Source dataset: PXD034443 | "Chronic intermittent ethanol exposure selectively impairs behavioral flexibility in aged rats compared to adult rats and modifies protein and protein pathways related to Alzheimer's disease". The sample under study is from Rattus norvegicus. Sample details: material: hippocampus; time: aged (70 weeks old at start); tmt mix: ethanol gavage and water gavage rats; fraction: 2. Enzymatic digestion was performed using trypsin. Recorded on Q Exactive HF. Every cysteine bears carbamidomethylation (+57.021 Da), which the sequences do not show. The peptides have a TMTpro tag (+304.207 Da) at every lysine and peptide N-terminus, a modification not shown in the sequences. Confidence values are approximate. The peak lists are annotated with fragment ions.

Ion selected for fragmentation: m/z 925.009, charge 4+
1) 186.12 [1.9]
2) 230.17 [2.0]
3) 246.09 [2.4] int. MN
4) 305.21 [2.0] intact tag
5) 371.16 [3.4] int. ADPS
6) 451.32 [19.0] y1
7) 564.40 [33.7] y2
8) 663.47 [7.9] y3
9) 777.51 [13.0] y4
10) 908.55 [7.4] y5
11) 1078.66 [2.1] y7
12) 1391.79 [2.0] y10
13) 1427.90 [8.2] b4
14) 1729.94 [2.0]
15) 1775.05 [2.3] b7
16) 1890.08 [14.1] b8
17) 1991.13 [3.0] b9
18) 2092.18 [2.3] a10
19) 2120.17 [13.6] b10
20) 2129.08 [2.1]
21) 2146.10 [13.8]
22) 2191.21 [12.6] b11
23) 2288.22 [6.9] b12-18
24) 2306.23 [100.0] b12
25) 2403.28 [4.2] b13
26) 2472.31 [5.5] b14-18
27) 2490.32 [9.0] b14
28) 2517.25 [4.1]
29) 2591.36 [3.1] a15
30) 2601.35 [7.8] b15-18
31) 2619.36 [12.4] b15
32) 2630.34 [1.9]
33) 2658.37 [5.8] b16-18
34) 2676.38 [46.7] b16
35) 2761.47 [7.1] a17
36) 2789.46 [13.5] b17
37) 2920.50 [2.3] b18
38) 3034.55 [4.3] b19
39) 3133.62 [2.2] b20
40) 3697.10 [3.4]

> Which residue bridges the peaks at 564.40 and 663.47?
The match is valine (V): gap 99.07, residue mass 99.07.

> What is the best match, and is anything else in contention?
* EKEKPSYDTEADPSEGLMNVLK - 0.99

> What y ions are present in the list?
y1, y2, y3, y4, y5, y7 and y10.

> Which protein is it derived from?
Calcyclin-binding protein (Cacybp, Q6AYK6), residues 176 to 197.

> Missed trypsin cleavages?
Yes, 1; the enzyme did not cut after K2.

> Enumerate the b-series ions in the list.
b4, b7, b8, b9, b10, b11, b12, b13, b14, b15, b16, b17, b18, b19 and b20.